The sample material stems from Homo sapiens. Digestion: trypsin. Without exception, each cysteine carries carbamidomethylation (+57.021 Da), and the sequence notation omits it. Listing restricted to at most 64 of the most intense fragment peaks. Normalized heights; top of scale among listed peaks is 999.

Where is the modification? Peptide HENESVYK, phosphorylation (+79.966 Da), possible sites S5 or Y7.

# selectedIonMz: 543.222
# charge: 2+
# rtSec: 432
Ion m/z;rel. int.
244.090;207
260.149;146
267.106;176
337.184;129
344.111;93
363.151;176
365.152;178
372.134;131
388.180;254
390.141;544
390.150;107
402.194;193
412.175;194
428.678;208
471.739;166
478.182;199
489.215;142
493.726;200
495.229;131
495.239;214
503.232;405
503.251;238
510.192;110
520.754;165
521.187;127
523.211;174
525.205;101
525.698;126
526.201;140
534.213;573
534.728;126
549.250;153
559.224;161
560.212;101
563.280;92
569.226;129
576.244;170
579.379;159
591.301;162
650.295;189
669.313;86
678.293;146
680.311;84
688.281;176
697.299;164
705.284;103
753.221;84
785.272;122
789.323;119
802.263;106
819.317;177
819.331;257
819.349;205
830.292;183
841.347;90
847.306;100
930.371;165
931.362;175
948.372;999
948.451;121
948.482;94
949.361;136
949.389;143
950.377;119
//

The signal assigned to y2 at 390.141 and y3 at 489.215 is compatible with Y7 and not with S5. Y7 is the site: HENESVY[Phospho]K.

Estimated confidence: firm
Ion assignments:
- b2, 267.11
- y2-H2O, 372.13
- y2, 390.14
- y3, 489.22
- b4, 510.19
- precursor-H2O^2, 534.21
- y4-NH3, 559.22
- y4, 576.24
- b6-H2O, 678.29
- y5, 705.28
- y6, 819.33
- y7-H2O, 930.37
- y7-NH3, 931.36
- y7, 948.37